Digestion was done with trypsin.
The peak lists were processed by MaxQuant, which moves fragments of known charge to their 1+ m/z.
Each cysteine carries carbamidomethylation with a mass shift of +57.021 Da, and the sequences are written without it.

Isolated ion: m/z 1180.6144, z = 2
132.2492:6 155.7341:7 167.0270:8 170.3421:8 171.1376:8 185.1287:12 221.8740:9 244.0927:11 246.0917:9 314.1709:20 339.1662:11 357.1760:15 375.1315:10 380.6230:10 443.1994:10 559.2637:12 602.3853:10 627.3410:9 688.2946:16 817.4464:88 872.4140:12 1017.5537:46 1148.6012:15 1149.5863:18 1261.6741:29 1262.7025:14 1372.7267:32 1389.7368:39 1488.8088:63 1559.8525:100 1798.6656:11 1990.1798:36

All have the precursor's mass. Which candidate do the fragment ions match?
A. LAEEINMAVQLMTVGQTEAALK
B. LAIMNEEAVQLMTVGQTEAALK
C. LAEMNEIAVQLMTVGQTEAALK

C
b and y ions matched to peaks: 10 for A, 9 for B and 12 for C.

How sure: very high
What each peak is: 185.1287 b2, 244.0927 internal-NE, 246.0917 internal-MN, 314.1709 b3, 339.1662 internal-NEI-H2O, 357.1760 internal-NEI, 375.1315 internal-EMN, 559.2637 b5, 688.2946 b6, 817.4464 y8, 872.4140 b8, 1017.5537 y10, 1148.6012 y11, 1261.6741 y12, 1372.7267 y13-NH3, 1389.7368 y13, 1488.8088 y14, 1559.8525 y15